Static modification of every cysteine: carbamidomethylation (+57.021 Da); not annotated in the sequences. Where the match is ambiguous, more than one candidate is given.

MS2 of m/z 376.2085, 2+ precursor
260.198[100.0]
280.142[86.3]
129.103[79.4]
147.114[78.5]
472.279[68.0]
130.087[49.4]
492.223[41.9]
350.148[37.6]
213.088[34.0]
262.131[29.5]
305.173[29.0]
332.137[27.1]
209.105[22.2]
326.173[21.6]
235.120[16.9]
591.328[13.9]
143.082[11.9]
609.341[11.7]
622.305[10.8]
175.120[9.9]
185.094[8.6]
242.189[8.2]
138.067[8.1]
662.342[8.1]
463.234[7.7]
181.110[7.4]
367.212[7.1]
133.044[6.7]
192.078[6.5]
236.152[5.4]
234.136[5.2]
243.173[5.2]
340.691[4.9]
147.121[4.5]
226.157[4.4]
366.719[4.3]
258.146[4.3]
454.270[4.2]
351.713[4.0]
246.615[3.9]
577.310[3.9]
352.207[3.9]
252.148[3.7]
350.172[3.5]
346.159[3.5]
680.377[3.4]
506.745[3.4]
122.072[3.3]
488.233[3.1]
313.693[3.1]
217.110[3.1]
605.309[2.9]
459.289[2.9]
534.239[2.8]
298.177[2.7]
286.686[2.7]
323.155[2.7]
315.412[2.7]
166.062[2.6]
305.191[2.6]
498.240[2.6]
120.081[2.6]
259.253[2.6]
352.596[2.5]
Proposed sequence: AAHPDLK
Estimated probability: 0.95
Elemental formula: C33H54N10O10; Precursor error: +0.0 ppm; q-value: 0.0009; From protein: SWI/SNF-related matrix-associated actin-dependent regulator of chromatin subfamily E member 1-like isoform X1 (LOC113500358, A0A7E5W8B8); Organism: Trichoplusia ni; Order not fixed by the main ion series: P4-D5
Explained peaks:
ion	m/z
y1	147.114
y2	260.198
y4	472.279
y5	609.341
y5++	305.173
y6	680.377
y6++	340.691
b2	143.082
b3	280.142
b5	492.223
b5++	246.615
b6	605.309
y1-H2O	129.103
y1-NH3	130.087
y2-H2O	242.189
y2-NH3	243.173
y4-H2O	454.270
y5-H2O	591.328
b3-H2O	262.131
a3	252.148
a6	577.310
internal AH-CO	181.110
internal PD-CO	185.094
internal AH	209.105
internal PD	213.088
internal HP	235.120
internal PDL	326.173
internal HPD	350.148
internal HPDL	463.234

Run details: This sample is of Trichoplusia ni origin. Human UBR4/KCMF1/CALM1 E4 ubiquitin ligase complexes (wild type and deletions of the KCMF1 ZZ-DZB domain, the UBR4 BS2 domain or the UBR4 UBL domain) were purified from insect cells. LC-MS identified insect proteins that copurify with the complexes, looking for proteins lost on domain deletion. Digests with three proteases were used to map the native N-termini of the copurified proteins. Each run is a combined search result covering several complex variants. Proteolysis was carried out with trypsin. Fragmentation: HCD; instrument: Orbitrap Exploris 480.